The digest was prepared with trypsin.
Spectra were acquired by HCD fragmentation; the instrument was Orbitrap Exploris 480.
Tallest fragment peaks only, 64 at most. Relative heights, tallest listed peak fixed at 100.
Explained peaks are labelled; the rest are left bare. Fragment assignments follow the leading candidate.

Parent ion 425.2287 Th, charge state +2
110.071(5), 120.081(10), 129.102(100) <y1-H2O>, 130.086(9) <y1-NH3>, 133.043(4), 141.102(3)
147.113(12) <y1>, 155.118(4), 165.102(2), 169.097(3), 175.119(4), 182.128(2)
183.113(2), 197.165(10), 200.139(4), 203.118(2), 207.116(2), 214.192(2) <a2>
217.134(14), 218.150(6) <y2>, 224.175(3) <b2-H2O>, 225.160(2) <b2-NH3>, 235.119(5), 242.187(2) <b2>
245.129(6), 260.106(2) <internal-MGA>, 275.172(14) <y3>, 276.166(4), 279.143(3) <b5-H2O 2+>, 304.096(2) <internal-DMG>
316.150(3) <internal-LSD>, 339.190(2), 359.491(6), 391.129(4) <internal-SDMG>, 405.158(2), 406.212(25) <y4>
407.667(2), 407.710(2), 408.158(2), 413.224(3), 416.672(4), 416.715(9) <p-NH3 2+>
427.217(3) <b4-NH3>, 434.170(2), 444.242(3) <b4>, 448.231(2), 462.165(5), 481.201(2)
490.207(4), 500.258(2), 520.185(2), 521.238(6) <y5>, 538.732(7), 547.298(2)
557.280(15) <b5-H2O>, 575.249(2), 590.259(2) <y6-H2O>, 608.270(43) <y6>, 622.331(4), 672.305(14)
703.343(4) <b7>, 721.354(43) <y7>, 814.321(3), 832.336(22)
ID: KLSDMGAK, secure
Modifications: none
Elemental formula: C35H64N10O12S
Monoisotopic mass: 848.4426 Da
Mass error: +0.3 ppm
Share of listed intensity explained: 64%
Order not fixed by the main ion series: none
Another precursor seems to contribute: KAPFC[Carbamidomethyl]DGSHTR [z=3] - y1 175.119, b2 200.139, y2 276.166, y3 413.224, y4 500.258, y6 672.305, y7 832.336